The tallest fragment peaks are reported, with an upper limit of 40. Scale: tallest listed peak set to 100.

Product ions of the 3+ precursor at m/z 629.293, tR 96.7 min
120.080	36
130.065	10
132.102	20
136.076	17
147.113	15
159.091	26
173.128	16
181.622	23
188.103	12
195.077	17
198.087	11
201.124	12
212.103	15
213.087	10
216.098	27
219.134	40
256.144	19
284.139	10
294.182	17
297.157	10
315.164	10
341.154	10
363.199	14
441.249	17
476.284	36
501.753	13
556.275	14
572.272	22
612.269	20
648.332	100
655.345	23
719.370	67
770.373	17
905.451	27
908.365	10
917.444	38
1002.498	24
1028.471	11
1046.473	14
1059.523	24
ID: NTVFDSYGPWAGDISTR [99%]
Mods: none; Molecular formula: C84H120N22O28; Cleavages seen: 9 of 16; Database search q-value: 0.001; Measured neutral mass: 1884.857 Da; Cleavage: one end was not made by the enzyme; Order not shown by the fragments: N1-T2, F4-Y7, G12-D13, S15-R17
Explained peaks:
120.08	F immonium
136.08	Y immonium
159.09	W immonium
173.13	internal TV-CO
188.10	a2
198.09	b2-H2O
201.12	internal TV
216.10	b2
256.14	internal PW-CO
284.14	internal PW
297.16	b3-H2O
315.16	b3
363.20	y3
476.28	y4
501.75	y9²⁺
648.33	y6
719.37	y7
905.45	y8
1002.50	y9
1059.52	y10

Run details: Species sampled: Arabidopsis thaliana. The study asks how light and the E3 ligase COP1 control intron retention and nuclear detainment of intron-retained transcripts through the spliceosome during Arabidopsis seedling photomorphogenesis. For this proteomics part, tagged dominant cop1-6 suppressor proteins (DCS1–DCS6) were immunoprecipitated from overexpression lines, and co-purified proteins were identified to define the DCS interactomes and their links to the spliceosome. Peptides were generated by digestion with trypsin. Measured on Orbitrap Fusion (HCD).